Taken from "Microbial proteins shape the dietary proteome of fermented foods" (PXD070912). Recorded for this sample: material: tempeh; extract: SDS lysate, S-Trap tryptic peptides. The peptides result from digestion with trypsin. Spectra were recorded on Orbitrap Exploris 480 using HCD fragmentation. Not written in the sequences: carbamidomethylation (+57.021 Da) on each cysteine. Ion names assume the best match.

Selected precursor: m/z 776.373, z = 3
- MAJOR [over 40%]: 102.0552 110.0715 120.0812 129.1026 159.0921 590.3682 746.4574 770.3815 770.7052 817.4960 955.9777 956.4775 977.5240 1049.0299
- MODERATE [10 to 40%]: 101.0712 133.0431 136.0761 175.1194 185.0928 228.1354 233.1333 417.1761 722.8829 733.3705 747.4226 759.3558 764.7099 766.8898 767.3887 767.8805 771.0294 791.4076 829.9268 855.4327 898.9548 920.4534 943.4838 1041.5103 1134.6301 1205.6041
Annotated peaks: 175.1194 [y1], 590.3682 [y5], 746.4574 [y7], 817.4960 [y8], 977.5240 [y9], 722.8829 [y13(2+)], 791.4076 [y14(2+)], 855.4327 [y15(2+)], 898.9548 [y16(2+)], 955.9777 [y17(2+)], 1049.0299 [y18(2+)], 417.1761 [b3], 102.0552 [a1], 770.3815 [parent-H2O(3+)], 770.7052 [parent-NH3(3+)], 228.1354 [int(AGV)], 101.0712 [imm. Q], 110.0715 [imm. H], 133.0431 [imm. C(cam)], 159.0921 [imm. W], 956.4775 [y17(2+) 13C]
Peptide candidates: {"ETWNSQHPELQCAGVTVSKR": "strong, 90%"}
Elemental formula: C98H155N31O33S
Matched intensity: 61%
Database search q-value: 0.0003
Observed mass: 2326.097 Da
Order not shown by the fragments: E1-T2, P8-Q11, G14-V15, T16-K19